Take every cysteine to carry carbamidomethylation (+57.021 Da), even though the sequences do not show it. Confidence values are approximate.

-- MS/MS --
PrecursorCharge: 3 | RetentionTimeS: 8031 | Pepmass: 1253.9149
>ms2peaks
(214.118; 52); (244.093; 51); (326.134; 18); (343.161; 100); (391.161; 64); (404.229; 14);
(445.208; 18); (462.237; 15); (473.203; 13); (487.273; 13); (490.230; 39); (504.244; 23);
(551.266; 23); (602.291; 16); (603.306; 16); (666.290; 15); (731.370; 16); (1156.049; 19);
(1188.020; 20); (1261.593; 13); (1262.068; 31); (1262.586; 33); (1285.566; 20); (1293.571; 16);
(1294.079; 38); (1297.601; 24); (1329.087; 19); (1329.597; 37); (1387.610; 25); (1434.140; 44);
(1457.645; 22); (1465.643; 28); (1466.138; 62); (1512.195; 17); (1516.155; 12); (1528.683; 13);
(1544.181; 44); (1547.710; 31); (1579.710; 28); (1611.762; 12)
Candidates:
1. VNEFIAGVGTDAPDVEEENVFSRPSVGYDDM[Oxidation]WAK - 90%
Molecular formula: C165H243N41O58S; Monoisotopic mass: 3758.7046 Da; Error: +4.8 ppm; Intensity explained: 63%; Cleavages seen: 12 of 33; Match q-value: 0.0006; Observed mass: 3758.723 Da
Explained peaks:
404.229,y3 +WAK
551.266,y4 +M[Oxidation]
666.290,y5 +D
391.161,y6++ +D
1293.571,y22++
1329.087,y23++ +A
1465.643,y26++ +GTD
214.118,b2 +VN
343.161,b3 +E
490.230,b4 +F
603.306,b5 +I
731.370,b7 +AG
1547.710,b29++
602.291,y5-CH4SO
326.134,b3-NH3
473.203,b4-NH3
462.237,a4
244.093,internal NE
504.244,internal NEFI
1294.079,y22++ 13C
1329.597,y23++ 13C
1466.138,y26++ 13C

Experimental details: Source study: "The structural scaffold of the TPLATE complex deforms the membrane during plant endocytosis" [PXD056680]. This sample is of Arabidopsis thaliana origin. The peptides result from digestion with trypsin.